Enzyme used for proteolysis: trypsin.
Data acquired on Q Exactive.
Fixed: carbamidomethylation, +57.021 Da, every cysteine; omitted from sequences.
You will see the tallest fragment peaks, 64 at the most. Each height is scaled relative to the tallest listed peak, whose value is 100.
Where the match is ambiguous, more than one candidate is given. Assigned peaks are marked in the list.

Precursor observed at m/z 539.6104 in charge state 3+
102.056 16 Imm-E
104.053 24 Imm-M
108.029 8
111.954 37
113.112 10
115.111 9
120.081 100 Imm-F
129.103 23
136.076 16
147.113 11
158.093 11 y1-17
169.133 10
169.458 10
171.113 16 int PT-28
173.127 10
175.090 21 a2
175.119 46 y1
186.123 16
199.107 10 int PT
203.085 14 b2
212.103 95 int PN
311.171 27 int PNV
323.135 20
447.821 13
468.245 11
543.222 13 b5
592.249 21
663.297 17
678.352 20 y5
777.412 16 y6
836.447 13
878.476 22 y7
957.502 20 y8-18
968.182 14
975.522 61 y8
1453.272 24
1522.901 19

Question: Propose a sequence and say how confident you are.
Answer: MAEPNVPTVNEFLR
Reliability: 0.99

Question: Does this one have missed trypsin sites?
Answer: Missed sites: 0.

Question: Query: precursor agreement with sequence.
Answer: Computed m/z 539.6082, giving +4.0 ppm error.

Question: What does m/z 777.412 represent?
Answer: The annotation at m/z 777.412 is y6, which stands for the last 6 residues (VNEFLR), charge 1+.

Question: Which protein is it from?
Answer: Peptidase, M24 (TPE_1651, S6A0D7, Treponema pedis), residues 92 to 105.